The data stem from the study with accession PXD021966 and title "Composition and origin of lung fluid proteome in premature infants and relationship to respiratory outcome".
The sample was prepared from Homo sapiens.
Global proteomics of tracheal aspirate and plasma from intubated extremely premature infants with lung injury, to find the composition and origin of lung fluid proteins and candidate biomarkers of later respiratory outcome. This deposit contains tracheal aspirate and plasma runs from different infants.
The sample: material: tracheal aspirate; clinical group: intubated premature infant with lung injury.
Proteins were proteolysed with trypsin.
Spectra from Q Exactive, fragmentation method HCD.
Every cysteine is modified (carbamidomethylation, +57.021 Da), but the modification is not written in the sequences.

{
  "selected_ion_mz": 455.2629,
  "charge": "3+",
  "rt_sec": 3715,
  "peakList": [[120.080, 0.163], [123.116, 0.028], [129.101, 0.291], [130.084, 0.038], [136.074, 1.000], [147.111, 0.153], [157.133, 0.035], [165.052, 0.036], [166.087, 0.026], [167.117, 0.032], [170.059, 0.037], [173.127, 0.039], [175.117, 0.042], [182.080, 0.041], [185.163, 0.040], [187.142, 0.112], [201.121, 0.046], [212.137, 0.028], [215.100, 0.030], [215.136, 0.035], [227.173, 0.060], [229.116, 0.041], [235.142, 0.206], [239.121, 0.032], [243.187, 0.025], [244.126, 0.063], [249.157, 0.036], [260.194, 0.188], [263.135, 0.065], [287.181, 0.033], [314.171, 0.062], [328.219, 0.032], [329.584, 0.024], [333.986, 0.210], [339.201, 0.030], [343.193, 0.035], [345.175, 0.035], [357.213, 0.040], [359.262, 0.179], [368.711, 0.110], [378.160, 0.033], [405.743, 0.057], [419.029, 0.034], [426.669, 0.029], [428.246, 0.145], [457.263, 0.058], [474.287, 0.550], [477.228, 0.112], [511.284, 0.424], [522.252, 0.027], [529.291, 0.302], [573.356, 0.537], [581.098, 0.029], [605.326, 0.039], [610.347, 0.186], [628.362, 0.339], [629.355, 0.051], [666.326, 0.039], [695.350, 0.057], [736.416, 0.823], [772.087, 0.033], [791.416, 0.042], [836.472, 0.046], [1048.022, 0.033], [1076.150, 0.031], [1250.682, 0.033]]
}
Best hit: KDLATVYVDVLK
Confidence in the match: 99%
Chemical formula: C63H106N14O19; Theoretical neutral mass: 1362.7759 Da; Error: -6.6 ppm; Bonds covered: 10 of 11; Taxon: Homo sapiens; Specificity: one end was not made by the enzyme
Peak identities: y1-H2O (129.101); y1-NH3 (130.084); Imm-Y (136.074); y1 (147.111); int(TV-CO) (173.127); int(TV) (201.121); int(VD) (215.100); int(DL) (229.116); int(VY-CO) (235.142); b2 (244.126); y2 (260.194); int(VY) (263.135); y5(2+) (287.181); b3-H2O (339.201); b3 (357.213); y3 (359.262); y6(2+) (368.711); int(YVD) (378.160); b4 (428.246); y4-NH3 (457.263); y4 (474.287); int(VYVD) (477.228); b5-H2O (511.284); b5 (529.291); y5 (573.356); b6-H2O (610.347); b6 (628.362); y6 (736.416); b7 (791.416)